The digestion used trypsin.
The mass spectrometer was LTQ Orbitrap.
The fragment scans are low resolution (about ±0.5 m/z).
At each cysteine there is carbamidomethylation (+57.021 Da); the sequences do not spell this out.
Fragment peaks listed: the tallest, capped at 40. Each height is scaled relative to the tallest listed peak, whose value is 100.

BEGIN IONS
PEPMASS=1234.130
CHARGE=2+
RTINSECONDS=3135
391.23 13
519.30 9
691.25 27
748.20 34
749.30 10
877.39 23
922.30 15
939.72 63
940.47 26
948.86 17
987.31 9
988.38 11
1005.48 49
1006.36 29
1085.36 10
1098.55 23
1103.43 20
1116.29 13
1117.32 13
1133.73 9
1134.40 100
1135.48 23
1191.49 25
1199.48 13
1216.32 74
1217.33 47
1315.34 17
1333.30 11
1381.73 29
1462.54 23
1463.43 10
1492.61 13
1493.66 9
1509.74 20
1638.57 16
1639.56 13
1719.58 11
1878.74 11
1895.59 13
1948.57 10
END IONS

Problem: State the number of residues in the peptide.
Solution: 21 amino acid residues.

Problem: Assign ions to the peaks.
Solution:
- y3, 391.23
- y4, 519.30
- y11 2+, 691.25
- y6, 748.20
- y6 iso1, 749.30
- y7, 877.39
- b9-H2O, 940.47
- y15 2+, 948.86
- y8-H2O, 987.31
- y8-NH3, 988.38
- y8, 1005.48
- y8 iso1, 1006.36
- y18 2+, 1098.55
- y9-NH3, 1117.32
- y9, 1134.40
- y9 iso1, 1135.48
- b12-H2O, 1315.34
- b12, 1333.30
- y11, 1381.73
- b13, 1462.54
- b13 iso1, 1463.43
- y12-NH3, 1492.61
- y12-NH3 iso1, 1493.66
- y12, 1509.74
- y13, 1638.57
- y13 iso1, 1639.56
- b15, 1719.58
- y15-NH3, 1878.74
- y15, 1895.59
- b17, 1948.57

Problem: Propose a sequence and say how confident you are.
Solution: SLAGQDQEEQK(+6.02)LEQETQQPLR(+6.02)
ID confidence: high
Alternative assignments: none found

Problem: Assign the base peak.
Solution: The ion y9 gives the peak at m/z 1134.40; it corresponds to the last 9 residues (EQETQQPLR), charge 1+.